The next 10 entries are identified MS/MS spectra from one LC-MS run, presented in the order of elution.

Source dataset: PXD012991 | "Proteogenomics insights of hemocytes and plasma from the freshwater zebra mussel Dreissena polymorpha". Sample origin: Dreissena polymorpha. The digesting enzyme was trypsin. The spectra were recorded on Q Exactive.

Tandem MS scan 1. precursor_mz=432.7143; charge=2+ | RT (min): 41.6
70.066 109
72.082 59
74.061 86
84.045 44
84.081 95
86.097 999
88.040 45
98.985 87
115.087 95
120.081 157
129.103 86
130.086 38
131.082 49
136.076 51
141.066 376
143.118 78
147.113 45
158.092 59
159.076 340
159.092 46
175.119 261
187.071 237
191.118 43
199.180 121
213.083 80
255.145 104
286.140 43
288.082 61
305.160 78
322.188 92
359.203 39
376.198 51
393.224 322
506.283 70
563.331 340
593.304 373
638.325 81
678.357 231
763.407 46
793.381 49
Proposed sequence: ADDGLAFR
ID confidence: near certain, 99%
Alternative assignments: none close
Modified residues: none; Chemical formula: C37H57N11O13; Protein match: Thioredoxin peroxidase (DPMN_083120, A0A9D4BHY5); Location: 120-127; Observed mass: 863.414 Da
Peak labels: 86.097: imm L/I | 88.040: imm D | 120.081: imm F | 158.092: y1-NH3 | 159.076: a2 | 175.119: y1 | 187.071: b2 | 286.140: int. DGL | 288.082: int. DDG | 305.160: y2-NH3 | 322.188: y2 | 376.198: y3-NH3 | 393.224: y3 | 563.331: y5 | 678.357: y6 | 793.381: y7

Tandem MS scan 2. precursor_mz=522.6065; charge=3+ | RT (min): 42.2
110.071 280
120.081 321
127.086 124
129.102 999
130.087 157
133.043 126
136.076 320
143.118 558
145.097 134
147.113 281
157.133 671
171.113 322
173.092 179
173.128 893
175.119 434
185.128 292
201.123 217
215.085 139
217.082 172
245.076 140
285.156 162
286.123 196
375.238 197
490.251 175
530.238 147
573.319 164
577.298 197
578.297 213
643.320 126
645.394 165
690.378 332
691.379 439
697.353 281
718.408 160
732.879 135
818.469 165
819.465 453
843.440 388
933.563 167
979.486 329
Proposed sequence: ALMTAVC[Carbamidomethyl]TSAIKGDK
ID confidence: very likely, 90%
Alternative assignments: none close
Modified residues: carbamidomethylation on C7; Chemical formula: C65H116N18O22S2; Protein match: Uncharacterized protein (DPMN_123942, A0A9D4JS11); Location: 1455-1469; Observed mass: 1564.798 Da
Peak labels: 129.102: y1-H2O | 130.087: y1-NH3 | 133.043: imm C(cam) | 147.113: y1 | 157.133: a2 | 185.128: b2 | 490.251: y9^2 | 718.408: y7 | 979.486: y9

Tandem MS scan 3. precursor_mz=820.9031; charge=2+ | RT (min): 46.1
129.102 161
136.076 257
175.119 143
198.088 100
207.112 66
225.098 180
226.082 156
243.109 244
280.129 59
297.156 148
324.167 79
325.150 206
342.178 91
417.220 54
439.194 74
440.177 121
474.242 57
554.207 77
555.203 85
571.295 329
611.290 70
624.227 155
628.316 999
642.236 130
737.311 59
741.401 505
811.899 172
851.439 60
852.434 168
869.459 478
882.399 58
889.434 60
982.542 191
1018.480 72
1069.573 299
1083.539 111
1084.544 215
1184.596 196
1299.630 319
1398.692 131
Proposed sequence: QNVDDSIQLGPGGGAGR
ID confidence: near certain, 99%
Alternative assignments: none close
Modified residues: none; Chemical formula: C66H109N23O26; Protein match: Uncharacterized protein (DPMN_123942, A0A9D4JS11); Location: 1061-1077; Observed mass: 1639.792 Da
Peak labels: 175.119: y1 | 225.098: b2-H2O | 226.082: b2-NH3 | 243.109: b2 | 324.167: b3-H2O | 325.150: b3-NH3 | 342.178: b3 | 417.220: y5 | 439.194: b4-H2O | 440.177: b4-NH3 | 474.242: y6 | 555.203: b5-NH3 | 571.295: y7 | 611.290: y8-NH3 | 628.316: y8 | 642.236: b6-NH3 | 741.401: y9 | 811.899: p-H2O^2 | 852.434: y10-NH3 | 869.459: y10 | 882.399: b8-H2O | 982.542: y11 | 1069.573: y12 | 1184.596: y13 | 1299.630: y14 | 1398.692: y15

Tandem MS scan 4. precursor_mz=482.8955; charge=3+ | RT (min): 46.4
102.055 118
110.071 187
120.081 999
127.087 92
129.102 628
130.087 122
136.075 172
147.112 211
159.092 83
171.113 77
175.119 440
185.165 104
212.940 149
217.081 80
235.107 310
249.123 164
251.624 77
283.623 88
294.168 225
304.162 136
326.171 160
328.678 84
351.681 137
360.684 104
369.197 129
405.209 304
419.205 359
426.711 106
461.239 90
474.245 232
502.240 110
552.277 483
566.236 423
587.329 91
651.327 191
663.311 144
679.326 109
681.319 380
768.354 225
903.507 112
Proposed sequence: FRDM[Oxidation]LSEFTER
ID confidence: near certain, 99%
Alternative assignments: none close
Modified residues: oxidation on M4; Chemical formula: C62H95N17O21S; Protein match: Pur-alpha (DPMN_006504, A0A9D4MUA2); Location: 231-241; Observed mass: 1445.665 Da
Peak labels: 102.055: imm E | 120.081: imm F | 175.119: y1 | 217.081: int. SE | 249.123: int. FT | 283.623: b4^2 | 304.162: y2 | 405.209: y3 | 419.205: b3 | 502.240: b4-CH4SO | 552.277: y4 | 566.236: b4 | 651.327: a5 | 663.311: y5-H2O | 679.326: b5 | 681.319: y5 | 768.354: y6

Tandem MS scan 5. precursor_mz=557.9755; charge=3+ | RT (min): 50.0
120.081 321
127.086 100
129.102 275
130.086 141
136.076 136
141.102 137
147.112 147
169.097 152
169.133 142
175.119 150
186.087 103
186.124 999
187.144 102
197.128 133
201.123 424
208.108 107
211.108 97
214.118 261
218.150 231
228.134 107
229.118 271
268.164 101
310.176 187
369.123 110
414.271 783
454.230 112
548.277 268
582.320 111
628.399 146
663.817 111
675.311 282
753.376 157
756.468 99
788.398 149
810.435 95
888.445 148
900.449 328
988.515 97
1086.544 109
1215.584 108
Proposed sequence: C[Carbamidomethyl]KITDGLQQTIPVAK
ID confidence: near certain, 99%
Alternative assignments: none close
Modified residues: carbamidomethylation on C1; Chemical formula: C72H126N20O23S; Protein match: Uncharacterized protein (DPMN_118122, A0A9D4JN80); Location: 2874-2888; Observed mass: 1670.905 Da
Peak labels: 129.102: y1-H2O | 130.086: y1-NH3 | 147.112: y1 | 201.123: y2-NH3 | 218.150: y2 | 268.164: int. PVA | 414.271: y4 | 628.399: y6 | 675.311: b6 | 756.468: y7 | 788.398: b7

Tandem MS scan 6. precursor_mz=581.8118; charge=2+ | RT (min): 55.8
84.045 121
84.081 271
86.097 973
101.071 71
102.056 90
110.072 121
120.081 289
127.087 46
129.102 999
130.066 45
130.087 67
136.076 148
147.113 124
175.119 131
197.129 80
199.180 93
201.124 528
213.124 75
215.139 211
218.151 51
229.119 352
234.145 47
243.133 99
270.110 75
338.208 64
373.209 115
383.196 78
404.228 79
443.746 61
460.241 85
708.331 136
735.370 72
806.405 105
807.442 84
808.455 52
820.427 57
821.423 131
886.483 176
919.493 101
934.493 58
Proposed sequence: DLLLC[Carbamidomethyl]NTVSK
ID confidence: near certain, 99%
Alternative assignments: none close
Modified residues: carbamidomethylation on C5; Chemical formula: C49H87N13O17S; Protein match: Synembryn-A (DPMN_000684, A0A9D4MJH0); Location: 260-269; Observed mass: 1161.609 Da
Peak labels: 84.081: imm K-NH3 | 86.097: imm L/I | 129.102: y1-H2O | 130.087: y1-NH3 | 147.113: y1 | 201.124: a2 | 229.119: b2 | 234.145: y2 | 708.331: y6 | 821.423: y7 | 934.493: y8

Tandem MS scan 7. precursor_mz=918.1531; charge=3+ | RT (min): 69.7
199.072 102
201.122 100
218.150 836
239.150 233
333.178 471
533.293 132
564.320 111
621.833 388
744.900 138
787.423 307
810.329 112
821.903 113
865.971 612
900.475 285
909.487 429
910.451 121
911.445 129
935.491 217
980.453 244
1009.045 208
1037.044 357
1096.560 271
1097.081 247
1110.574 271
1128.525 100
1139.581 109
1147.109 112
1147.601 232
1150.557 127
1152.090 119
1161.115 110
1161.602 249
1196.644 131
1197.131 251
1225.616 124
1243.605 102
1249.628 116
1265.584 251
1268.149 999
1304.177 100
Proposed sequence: VRVYGPGLERDVFLESPTGFTVDAK
ID confidence: very likely, 90%
Alternative assignments: none close
Modified residues: none; Chemical formula: C125H194N32O38; Protein match: Uncharacterized protein (DPMN_118122, A0A9D4JN80); Location: 2488-2512; Observed mass: 2751.437 Da
Peak labels: 201.122: y2-NH3 | 218.150: y2 | 239.150: b2-NH3 | 333.178: y3 | 533.293: y5 | 564.320: b10^2 | 621.833: b11^2 | 744.900: b13^2 | 865.971: b15^2 | 900.475: b16-H2O^2 | 909.487: b16^2 | 935.491: y9 | 1037.044: b19^2 | 1110.574: b20^2 | 1152.090: b21-H2O^2 | 1161.115: b21^2 | 1268.149: b23^2

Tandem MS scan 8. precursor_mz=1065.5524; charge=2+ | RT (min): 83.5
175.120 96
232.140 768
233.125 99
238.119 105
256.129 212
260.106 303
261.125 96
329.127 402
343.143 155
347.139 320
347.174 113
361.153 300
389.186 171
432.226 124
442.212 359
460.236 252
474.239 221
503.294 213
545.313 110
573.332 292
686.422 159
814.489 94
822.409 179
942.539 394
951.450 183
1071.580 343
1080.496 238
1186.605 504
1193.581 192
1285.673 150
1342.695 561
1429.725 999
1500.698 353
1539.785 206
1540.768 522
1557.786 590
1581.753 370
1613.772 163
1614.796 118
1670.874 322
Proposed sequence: VC[Carbamidomethyl]SLIQSGVDEGAQLLLDGR
ID confidence: near certain, 99%
Alternative assignments: none close
Modified residues: carbamidomethylation on C2; Chemical formula: C89H152N26O32S; Protein match: methylmalonate-semialdehyde dehydrogenase (CoA acylating) (DPMN_094828, A0A9D4L5R8); Location: 355-374; Observed mass: 2129.090 Da
Peak labels: 175.120: y1 | 232.140: y2 | 260.106: b2 | 329.127: b3-H2O | 343.143: int. C[Carbamidomethyl]SL-H2O | 347.139: b3 | 361.153: int. C[Carbamidomethyl]SL | 442.212: b4-H2O | 474.239: int. C[Carbamidomethyl]SLI | 573.332: y5 | 686.422: y6 | 942.539: y9 | 1071.580: y10 | 1186.605: y11 | 1285.673: y12 | 1342.695: y13 | 1429.725: y14 | 1539.785: y15-H2O | 1540.768: y15-NH3

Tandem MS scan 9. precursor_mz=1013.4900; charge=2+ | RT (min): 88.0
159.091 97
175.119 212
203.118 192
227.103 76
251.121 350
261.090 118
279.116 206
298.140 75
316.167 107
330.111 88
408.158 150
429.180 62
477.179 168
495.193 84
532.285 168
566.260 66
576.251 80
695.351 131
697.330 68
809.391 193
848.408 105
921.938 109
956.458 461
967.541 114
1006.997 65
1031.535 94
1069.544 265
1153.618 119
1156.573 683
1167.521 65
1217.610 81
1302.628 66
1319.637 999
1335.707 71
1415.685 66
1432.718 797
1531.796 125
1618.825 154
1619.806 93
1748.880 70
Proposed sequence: FMESVIYSLFNYGSNVR
ID confidence: near certain, 99%
Alternative assignments: none close
Modified residues: none; Chemical formula: C93H136N22O27S; Protein match: Ras GTPase-activating-like protein IQGAP1 (DPMN_106592, A0A9D4K591); Location: 1123-1139; Observed mass: 2024.965 Da
Peak labels: 175.119: y1 | 251.121: a2 | 261.090: int. ME | 279.116: b2 | 408.158: b3 | 477.179: b4-H2O | 495.193: b4 | 532.285: y5 | 576.251: b5-H2O | 695.351: y6 | 809.391: y7 | 956.458: y8 | 1069.544: y9 | 1156.573: y10 | 1302.628: y11-NH3 | 1319.637: y11 | 1415.685: y12-NH3 | 1432.718: y12 | 1531.796: y13 | 1618.825: y14

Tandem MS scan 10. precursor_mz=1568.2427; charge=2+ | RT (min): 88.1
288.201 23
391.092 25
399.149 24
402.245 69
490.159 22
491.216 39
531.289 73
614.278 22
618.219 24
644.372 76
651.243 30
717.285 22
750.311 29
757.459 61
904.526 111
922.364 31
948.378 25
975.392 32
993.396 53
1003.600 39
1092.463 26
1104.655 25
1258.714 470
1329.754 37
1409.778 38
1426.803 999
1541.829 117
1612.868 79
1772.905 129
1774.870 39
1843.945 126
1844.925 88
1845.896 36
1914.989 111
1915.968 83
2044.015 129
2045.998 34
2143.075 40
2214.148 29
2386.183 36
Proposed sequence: FLDDC[Carbamidomethyl]VGDAVEAAC[Carbamidomethyl]ADPAPGTVFLLENLR
ID confidence: near certain, 99%
Alternative assignments: none close
Modified residues: carbamidomethylation on C5 and carbamidomethylation on C14; Chemical formula: C136H211N35O46S2; Protein match: Phosphoglycerate kinase (DPMN_103136, A0A9D4H9A4); Location: 93-121; Observed mass: 3134.471 Da
Peak labels: 288.201: y2 | 391.092: int. DDC[Carbamidomethyl] | 402.245: y3 | 490.159: int. DDC[Carbamidomethyl]V | 491.216: b4 | 531.289: y4 | 644.372: y5 | 651.243: b5 | 750.311: b6 | 757.459: y6 | 904.526: y7 | 922.364: b8 | 975.392: b9-H2O | 993.396: b9 | 1003.600: y8 | 1092.463: b10 | 1104.655: y9 | 1258.714: y11 | 1329.754: y12 | 1409.778: y13-NH3 | 1426.803: y13 | 1541.829: y14 | 1612.868: y15 | 1772.905: y16 | 1843.945: y17 | 1914.989: y18 | 2044.015: y19 | 2143.075: y20 | 2214.148: y21 | 2386.183: y23